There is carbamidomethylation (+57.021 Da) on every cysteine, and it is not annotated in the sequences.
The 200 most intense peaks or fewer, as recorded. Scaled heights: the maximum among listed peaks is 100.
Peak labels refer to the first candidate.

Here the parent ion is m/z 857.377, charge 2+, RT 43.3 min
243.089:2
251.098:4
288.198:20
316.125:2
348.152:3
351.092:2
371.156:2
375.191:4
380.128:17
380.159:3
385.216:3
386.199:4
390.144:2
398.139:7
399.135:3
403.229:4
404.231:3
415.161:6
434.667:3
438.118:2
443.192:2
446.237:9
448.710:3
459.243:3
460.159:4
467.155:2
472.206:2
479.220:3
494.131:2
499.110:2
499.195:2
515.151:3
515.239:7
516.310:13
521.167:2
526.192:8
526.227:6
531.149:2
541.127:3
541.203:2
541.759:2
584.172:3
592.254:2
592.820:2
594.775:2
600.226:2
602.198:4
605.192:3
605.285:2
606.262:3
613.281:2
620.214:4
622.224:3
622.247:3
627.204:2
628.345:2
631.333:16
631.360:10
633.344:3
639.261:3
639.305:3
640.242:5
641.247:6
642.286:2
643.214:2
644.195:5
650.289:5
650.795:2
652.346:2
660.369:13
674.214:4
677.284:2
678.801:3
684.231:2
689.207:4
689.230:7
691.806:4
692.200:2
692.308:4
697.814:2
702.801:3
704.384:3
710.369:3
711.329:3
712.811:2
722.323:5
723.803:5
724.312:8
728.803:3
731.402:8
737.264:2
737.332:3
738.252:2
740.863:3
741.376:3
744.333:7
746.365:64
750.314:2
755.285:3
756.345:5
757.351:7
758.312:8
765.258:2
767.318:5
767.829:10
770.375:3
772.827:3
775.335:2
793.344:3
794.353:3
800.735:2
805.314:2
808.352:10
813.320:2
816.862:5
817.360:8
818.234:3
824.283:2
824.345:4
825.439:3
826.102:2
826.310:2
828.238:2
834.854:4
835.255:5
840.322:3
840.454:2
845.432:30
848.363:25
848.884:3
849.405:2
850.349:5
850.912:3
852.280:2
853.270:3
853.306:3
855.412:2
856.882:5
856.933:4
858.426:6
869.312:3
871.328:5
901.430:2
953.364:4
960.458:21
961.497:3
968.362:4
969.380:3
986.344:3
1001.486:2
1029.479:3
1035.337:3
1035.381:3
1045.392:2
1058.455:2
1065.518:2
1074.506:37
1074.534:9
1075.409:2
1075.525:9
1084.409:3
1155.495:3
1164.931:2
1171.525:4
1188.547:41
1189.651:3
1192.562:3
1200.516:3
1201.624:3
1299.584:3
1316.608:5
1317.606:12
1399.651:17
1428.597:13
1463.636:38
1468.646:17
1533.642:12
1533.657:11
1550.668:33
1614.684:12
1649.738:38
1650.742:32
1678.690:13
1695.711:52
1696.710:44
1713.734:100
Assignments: 288.20 = y2 +LR; 403.23 = y3 +D; 516.31 = y4 +L; 631.33 = y5 +D; 746.37 = y6 +D; 845.43 = y7 +V; 960.46 = y8 +D; 1074.51 = y9 +N; 1188.55 = y10 +N; 594.78 = y10²⁺; 1316.61 = y11 +Q; 1463.64 = y12 +M(ox); 1550.67 = y13 +S; 251.10 = b2 +YS; 398.14 = b3 +M(ox); 526.19 = b4 +Q; 640.24 = b5 +N; 869.31 = b7 +ND; 968.36 = b8 +V; 385.22 = y3-H2O; 386.20 = y3-NH3; 1171.53 = y10-NH3; 1299.58 = y11-NH3; 650.29 = y11-NH3²⁺; 723.80 = y12-NH3²⁺; 1533.64 = y13-NH3; 767.32 = y13-NH3²⁺; 380.13 = b3-H2O; 622.22 = b5-H2O; 737.26 = b6-NH3; 852.28 = b7-NH3; 848.36 = p-H2O²⁺; 1713.73 = p; 390.14 = internal M(ox)QN; 650.80 = y11-NH3²⁺ M+1
Peptide matches: {"YSM(ox)QNNDVDDLDLR": "99%"}
Chemical formula: C69H108N20O29S
Calculated monoisotopic mass: 1712.7312 Da
Share of listed intensity explained: 42%
Backbone bonds with an ion: 12 of 13
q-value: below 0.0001
Order not fixed by the main ion series: L13-R14

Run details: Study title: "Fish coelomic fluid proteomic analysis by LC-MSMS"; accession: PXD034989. Proteolysis: trypsin. MS/MS acquired on timsTOF Pro.